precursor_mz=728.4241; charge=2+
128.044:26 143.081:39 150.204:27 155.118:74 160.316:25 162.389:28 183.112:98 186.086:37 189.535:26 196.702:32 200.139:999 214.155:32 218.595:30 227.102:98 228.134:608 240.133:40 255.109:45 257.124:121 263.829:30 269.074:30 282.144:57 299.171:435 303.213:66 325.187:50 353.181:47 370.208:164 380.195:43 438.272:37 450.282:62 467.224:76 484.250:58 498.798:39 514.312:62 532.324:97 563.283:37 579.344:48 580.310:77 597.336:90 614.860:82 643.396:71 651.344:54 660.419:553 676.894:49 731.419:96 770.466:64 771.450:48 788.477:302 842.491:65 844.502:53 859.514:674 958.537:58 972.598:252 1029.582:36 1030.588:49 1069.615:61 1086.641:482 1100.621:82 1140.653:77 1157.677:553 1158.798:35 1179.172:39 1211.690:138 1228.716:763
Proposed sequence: NIAANLAQPIFRK
Probability correct: 99%
Other contenders: none close
PTMs: none
Calculated mass: 1454.8358 Da
Precursor mass error: -1.5 ppm
Share of listed intensity explained: 83%
Source protein: RND efflux system, outer membrane lipoprotein, NodT family (Fjoh_3226, A5FEY6)
Location: 343-355
Species: Flavobacterium johnsoniae
Measured neutral mass: 1454.834 Da
Order not shown by the fragments: N1-I2, P9-I10, R12-K13
Marked peaks:
ion	m/z
internal AA	143.081
internal AN	186.086
a2	200.139
b2	228.134
internal AAN	257.124
b3-NH3	282.144
b3	299.171
y2	303.213
b4-NH3	353.181
b4	370.208
y3	450.282
b5-NH3	467.224
b5	484.250
internal PIFR	514.312
y10^2+	579.344
b6-NH3	580.310
b6	597.336
y11^2+	614.860
y5-NH3	643.396
b7-NH3	651.344
y5	660.419
y6-NH3	771.450
y6	788.477
y7-NH3	842.491
y7	859.514
y8	972.598
y9-NH3	1069.615
y9	1086.641
y10-NH3	1140.653
y10	1157.677
y11-NH3	1211.690
y11	1228.716

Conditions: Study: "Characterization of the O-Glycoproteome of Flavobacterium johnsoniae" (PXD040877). The sample comes from Flavobacterium johnsoniae UW101. Conditions of this sample: strain: UW101; extract: SDS-PAGE gel bands, trypsin digest. Peptides were produced with trypsin as the protease. These spectra were measured on Orbitrap Fusion Lumos.